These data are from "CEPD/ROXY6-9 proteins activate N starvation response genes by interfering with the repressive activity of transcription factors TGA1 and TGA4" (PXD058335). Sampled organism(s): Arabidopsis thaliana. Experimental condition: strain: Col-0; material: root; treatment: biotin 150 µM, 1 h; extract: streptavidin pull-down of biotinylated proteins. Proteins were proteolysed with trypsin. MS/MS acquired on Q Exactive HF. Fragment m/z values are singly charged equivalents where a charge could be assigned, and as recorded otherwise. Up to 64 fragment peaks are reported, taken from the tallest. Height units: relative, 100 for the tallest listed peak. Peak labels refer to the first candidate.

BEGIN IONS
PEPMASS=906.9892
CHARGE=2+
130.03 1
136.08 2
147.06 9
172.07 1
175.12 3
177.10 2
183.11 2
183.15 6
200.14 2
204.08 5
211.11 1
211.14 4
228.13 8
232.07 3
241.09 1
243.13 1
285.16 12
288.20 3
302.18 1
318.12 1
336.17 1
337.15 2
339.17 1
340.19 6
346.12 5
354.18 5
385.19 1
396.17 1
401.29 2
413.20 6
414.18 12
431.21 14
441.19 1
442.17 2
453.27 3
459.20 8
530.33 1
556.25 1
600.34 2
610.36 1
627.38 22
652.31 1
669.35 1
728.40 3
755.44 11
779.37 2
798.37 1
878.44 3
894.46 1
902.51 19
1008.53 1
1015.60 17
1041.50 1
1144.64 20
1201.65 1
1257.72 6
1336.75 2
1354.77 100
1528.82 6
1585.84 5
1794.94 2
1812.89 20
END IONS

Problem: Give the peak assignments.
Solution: y1 = 175.12, y2 = 288.20, y3 = 401.29, y4 = 530.33, y5 = 627.38, y6 = 755.44, y7 = 902.51, y8 = 1015.60, y9 = 1144.64, y10 = 1257.72, y11 = 1354.77, y12 = 1528.82, y13 = 1585.84, b2 = 228.13, b3 = 285.16, b4 = 459.20, b5 = 556.25, b6 = 669.35, b7 = 798.37, y5-17 = 610.36, y11-18 = 1336.75, b2-17 = 211.11, b4-18 = 441.19, b6-17 = 652.31, b9-17 = 1041.50, a2 = 200.14, a4 = 431.21, internal NG = 172.07, internal PI-28 = 183.15, internal GC[+71.0371]-28 = 204.08, internal PI = 211.14, internal GC[+71.0371] = 232.07, internal IE = 243.13, internal PIE = 340.19, internal NGC[+71.0371] = 346.12, internal C[+71.0371]PI = 385.19, internal PIEL = 453.27, internal PIELF = 600.34, internal PIELFQ = 728.40

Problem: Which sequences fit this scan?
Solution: LNGC[+71.0371]PIELFQPEILR (prob. 0.90)

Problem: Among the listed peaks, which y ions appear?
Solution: y1, y2, y3, y4, y5, y6, y7, y8, y9, y10, y11, y12 and y13.

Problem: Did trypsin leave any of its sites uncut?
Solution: No missed sites.

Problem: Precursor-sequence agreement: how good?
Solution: The expected m/z is 906.9875, making the error +1.9 ppm.

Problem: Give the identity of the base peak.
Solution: m/z 1354.77 corresponds to y11, i.e. the last 11 residues (PIELFQPEILR), charge 1+.